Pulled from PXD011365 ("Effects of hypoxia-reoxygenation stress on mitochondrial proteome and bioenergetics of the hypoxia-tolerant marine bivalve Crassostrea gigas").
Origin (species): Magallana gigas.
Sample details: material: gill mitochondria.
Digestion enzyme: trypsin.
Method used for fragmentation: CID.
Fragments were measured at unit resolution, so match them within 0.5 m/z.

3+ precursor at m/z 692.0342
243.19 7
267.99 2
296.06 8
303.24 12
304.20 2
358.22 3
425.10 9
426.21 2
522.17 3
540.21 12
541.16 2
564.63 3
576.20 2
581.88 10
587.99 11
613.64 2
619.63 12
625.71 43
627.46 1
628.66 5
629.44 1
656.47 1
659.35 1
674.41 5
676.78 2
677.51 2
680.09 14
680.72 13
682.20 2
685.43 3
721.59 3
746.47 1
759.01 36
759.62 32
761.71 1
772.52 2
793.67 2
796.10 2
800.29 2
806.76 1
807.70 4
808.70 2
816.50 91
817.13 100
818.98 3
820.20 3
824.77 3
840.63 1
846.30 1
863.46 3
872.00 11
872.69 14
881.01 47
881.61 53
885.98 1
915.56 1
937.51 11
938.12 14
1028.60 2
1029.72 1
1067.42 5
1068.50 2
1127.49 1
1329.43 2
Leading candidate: EALEDFNQVLAAELLDKR, high
Modified residues: none
Molecular formula: C91H148N24O31
Calculated mass: 2073.0742 Da
Cleavages seen: 9 of 17
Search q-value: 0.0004
Residues whose order the peaks leave open: E1-A2, L10-D16, K17-R18
Peaks accounted for:
296.06 → b3-H2O
303.24 → y2
425.10 → b4-H2O
426.21 → b4-H2O isotope
540.21 → b5-H2O
541.16 → b5-H2O isotope
564.63 → y10++
581.88 → y15-H2O+++
587.99 → y15+++
619.63 → y11-H2O++ or y16-H2O+++
625.71 → y16+++
628.66 → y11++
685.43 → y12++
759.01 → y13++
816.50 → y14++
820.20 → b15-H2O++
872.00 → y15-H2O++
881.01 → y15++
937.51 → y16++
1028.60 → y9
1029.72 → y9 isotope